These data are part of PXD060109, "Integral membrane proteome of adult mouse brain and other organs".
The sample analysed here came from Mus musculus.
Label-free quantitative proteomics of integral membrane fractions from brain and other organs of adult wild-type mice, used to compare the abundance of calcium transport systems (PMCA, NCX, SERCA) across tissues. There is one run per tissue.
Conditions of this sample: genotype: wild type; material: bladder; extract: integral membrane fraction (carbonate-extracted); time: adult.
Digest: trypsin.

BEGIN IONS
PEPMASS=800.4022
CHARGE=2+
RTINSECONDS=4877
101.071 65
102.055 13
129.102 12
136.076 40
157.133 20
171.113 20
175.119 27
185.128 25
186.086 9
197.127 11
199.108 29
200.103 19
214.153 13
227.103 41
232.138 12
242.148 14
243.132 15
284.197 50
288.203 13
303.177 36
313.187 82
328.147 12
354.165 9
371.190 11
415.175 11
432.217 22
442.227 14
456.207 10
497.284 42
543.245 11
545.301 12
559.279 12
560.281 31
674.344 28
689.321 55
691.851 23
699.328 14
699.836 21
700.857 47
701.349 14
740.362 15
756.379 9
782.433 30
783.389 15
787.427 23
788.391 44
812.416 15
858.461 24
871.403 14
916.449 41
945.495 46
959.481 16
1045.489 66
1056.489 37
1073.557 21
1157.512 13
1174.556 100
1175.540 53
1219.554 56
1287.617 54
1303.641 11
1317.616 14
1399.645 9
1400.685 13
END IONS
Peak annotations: 175.12 y(1) +R, 432.22 y(3) +E[+57.0215]A, 560.28 y(4) +Q, 689.32 y(5) +E, 788.39 y(6) +V, 916.45 y(7) +Q, 1045.49 y(8) +E, 1287.62 y(10) +LE, 185.13 b(2) +IA, 313.19 b(3) +Q, 812.42 b(7), 1157.51 y(9)-NH3, 157.13 a(2), 371.19 int(QLE), 442.23 int(AQLE), 543.25 int(VEQE[+57.0215]), 101.07 imm Q, 102.06 imm E
Assignment: IAQLEEQVEQE[+57.0215]AR
Confidence: 45%
Precursor neutral mass: 1598.790 Da